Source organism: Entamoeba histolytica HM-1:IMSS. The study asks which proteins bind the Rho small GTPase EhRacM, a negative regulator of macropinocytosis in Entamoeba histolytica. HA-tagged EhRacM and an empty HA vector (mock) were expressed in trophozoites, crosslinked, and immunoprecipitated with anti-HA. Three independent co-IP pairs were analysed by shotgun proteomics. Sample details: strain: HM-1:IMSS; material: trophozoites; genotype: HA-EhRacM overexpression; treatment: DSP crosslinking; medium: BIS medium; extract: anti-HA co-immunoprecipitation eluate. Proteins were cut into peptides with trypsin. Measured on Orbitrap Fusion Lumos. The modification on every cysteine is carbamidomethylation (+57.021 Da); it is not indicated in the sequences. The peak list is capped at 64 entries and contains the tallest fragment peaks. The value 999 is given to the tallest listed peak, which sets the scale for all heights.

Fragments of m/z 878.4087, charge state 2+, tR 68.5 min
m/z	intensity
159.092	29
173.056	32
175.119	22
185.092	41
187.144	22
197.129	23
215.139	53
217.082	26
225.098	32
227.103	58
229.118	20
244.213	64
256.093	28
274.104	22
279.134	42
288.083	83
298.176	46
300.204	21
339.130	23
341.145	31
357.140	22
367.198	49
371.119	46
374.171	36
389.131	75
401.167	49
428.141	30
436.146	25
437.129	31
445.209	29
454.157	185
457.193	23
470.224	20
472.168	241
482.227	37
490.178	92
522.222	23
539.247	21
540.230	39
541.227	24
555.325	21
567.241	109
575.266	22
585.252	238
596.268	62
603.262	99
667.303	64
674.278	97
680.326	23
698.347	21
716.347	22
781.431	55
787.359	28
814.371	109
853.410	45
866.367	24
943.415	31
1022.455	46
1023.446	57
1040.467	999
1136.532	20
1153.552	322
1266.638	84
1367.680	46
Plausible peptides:
- DGDTTIIPEFANDGYK, very high
Chemical formula: C77H114N18O29; Monoisotopic mass: 1754.7999 Da; Mass error: +1.7 ppm; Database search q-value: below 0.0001; Source protein: DnaJ family protein (EHI_022950, C4LUK8); Species: Entamoeba histolytica; Measured neutral mass: 1754.803 Da; Order taken from the database: D1-G2, G14-K16
Peaks accounted for:
173.06 → b2
187.14 → internal-TI-CO
197.13 → internal-TI-H2O
215.14 → internal-TI
217.08 → internal-DT
227.10 → internal-PE
256.09 → internal-GDT-H2O
274.10 → internal-GDT
288.08 → b3
367.20 → y3
371.12 → b4-H2O
374.17 → internal-PEF
389.13 → b4
445.21 → internal-PEFA
472.17 → b5-H2O
482.23 → y4
490.18 → b5
575.27 → a6
585.25 → b6-H2O
596.27 → y5
603.26 → b6
667.30 → y6
674.28 → internal-PEFAND
716.35 → b7
814.37 → y7
943.42 → y8
1022.46 → y9-H2O
1023.45 → y9-NH3
1040.47 → y9
1136.53 → y10-NH3
1153.55 → y10
1266.64 → y11
1367.68 → y12